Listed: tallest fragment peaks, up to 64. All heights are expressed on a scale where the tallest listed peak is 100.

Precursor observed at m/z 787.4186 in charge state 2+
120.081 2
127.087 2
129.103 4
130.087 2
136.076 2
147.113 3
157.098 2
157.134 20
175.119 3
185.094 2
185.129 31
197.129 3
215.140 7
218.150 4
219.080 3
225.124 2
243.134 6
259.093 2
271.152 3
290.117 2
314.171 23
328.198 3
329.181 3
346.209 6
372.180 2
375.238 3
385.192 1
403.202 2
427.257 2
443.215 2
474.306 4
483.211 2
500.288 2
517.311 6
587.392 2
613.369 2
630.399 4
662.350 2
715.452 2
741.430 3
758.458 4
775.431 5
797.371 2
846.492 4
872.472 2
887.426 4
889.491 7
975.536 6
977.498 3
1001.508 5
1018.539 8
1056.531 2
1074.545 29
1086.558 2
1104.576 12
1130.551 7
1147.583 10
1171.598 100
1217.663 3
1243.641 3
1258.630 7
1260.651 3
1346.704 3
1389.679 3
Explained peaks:
y_1: 147.11
y_2: 218.15
y_3: 346.21
y_4: 517.31
y_5: 630.40
y_6: 758.46
y_7: 889.49
y_8: 1018.54
y_9: 1147.58
y_10: 1260.65
b_2: 185.13
b_3: 314.17
b_4: 427.26
y_1-H2O: 129.10
y_1-NH3: 130.09
y_3-H2O: 328.20
y_3-NH3: 329.18
y_4-NH3: 500.29
y_5-NH3: 613.37
y_6-NH3: 741.43
y_7-NH3: 872.47
y_8-NH3: 1001.51
y_9-NH3: 1130.55
y_10-NH3: 1243.64
a_2: 157.13
internal-EIE: 372.18
ID: ALEIEEMQLK(carb)QAK
Conf.: 90%
Other possibilities: none
Modifications: carbamylation on K10; Elemental formula: C67H116N18O23S; Calculated mass: 1572.8181 Da; Precursor mass error: +2.9 ppm; Matched intensity: 40%; Bond coverage: 11 of 12; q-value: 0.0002; Order taken from the database: A1-L2

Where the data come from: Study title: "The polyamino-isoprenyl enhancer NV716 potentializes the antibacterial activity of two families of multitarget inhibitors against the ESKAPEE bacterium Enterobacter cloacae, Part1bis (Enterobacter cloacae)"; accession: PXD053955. The material is from Enterobacter cloacae. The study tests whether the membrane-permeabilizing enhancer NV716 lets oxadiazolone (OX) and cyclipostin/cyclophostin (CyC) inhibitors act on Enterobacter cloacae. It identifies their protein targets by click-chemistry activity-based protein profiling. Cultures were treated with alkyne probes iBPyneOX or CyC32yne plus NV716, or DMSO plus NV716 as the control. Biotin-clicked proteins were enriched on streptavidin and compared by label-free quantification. The enzyme used for digestion was trypsin. MS instrument: Q Exactive Plus. Processing: isotope clusters collapsed and converted to charge 1; other peaks left as measured.